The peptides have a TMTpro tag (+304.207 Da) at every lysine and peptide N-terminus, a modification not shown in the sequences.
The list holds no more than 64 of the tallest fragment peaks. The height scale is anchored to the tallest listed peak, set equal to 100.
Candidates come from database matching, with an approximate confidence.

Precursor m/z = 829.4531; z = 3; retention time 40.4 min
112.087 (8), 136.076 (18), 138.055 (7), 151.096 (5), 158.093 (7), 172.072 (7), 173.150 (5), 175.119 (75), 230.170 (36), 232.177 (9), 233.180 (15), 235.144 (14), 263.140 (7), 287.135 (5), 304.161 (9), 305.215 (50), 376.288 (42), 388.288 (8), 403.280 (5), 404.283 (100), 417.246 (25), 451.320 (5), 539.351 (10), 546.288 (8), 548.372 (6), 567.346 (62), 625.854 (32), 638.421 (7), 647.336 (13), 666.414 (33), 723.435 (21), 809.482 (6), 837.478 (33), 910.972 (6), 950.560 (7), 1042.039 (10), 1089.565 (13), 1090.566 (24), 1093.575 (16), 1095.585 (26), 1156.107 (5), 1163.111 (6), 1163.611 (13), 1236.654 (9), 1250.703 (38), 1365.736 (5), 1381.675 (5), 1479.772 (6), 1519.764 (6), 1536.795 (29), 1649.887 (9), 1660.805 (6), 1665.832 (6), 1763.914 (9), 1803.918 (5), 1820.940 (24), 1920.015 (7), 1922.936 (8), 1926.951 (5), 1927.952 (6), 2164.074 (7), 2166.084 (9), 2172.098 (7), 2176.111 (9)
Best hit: VYVGNLGNN(+0.98)GNKTELER (prob. 99%)
PTMs: deamidation on N9; Molecular formula: C95[13C]14H178N26[15N]4O35; Precursor error: -1.9 ppm; Bond coverage: 14 of 16; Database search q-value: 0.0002; Source protein: Serine/arginine-rich splicing factor 3 (SRSF3, P84103); Position in protein: 12-28; Residues whose order the peaks leave open: G10-K12
Assigned peaks: b1 at 404.283 | y1 at 175.119 | b2 at 567.346 | whole tag at 305.215 | a1 at 376.288 | y8 at 1250.703 | b3 at 666.414 | b5 at 837.478 | y8²⁺ at 625.854 | y11 at 1536.795 | y3 at 417.246 | y14 at 1820.940 | b4 at 723.435 | immonium Y at 136.076 | YV-CO internal at 235.144 | y5 at 647.336 | y16²⁺ at 1042.039 | a2 at 539.351 | y12 at 1649.887 | y13 at 1763.914 | y2 at 304.161 | b9 at 1236.654 | y4 at 546.288 | immonium R-NH3 at 112.087 | y15 at 1920.015 | b6 at 950.560 | GN internal at 172.072 | a3 at 638.421 | YV internal at 263.140 | y1-NH3 at 158.093 | y11-NH3 at 1519.764 | a5 at 809.482 | y10 at 1479.772 | y14²⁺ at 910.972 | y9 at 1365.736 | y14-NH3 at 1803.918 | y2-NH3 at 287.135

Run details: Sample species: Homo sapiens. Recorded for this sample: strain: LNCaP; material: nuclear lysate. The digest was prepared with trypsin. The peptide ions were fragmented by HCD; the mass spectrometer was Orbitrap Exploris 480.